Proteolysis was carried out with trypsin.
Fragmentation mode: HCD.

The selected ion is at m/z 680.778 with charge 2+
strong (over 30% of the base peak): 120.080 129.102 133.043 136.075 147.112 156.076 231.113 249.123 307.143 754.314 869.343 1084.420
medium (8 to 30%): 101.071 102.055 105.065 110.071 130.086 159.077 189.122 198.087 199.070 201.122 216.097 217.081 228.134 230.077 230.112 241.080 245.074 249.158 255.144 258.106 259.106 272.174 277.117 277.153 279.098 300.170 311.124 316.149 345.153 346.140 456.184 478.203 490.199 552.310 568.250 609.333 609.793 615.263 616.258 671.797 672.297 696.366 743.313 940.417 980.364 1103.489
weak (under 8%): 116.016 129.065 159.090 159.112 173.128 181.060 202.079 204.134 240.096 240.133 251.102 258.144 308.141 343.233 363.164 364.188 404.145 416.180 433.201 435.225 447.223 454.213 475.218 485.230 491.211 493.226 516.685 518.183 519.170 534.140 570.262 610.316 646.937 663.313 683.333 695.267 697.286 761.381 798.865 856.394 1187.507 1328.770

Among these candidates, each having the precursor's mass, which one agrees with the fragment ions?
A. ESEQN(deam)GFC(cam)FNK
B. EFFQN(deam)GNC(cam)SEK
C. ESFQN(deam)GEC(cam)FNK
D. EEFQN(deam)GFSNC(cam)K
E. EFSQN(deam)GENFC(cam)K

Option E. Number of matched b and y ions: 4 for A, 4 for B, 7 for C, 4 for D and 10 for E.

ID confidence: 0.99
Fragment matches: 147.112 is y1 +K, 307.143 is y2 +C(cam), 454.213 is y3 +F, 568.250 is y4 +N, 697.286 is y5 +E, 754.314 is y6 +G, 869.343 is y7 +N(deam), 1084.420 is y9 +SQ, 616.258 is y10 2+ +F, 277.117 is b2 +EF, 129.102 is y1-H2O, 130.086 is y1-NH3, 980.364 is y8-NH3, 490.199 is y8-H2O 2+, 259.106 is b2-H2O, 346.140 is b3-H2O, 102.055 is a1, 249.123 is a2, 345.153 is int(FSQ-H2O), 363.164 is int(FSQ), 101.071 is imm(Q), 120.080 is imm(F), 133.043 is imm(C(cam))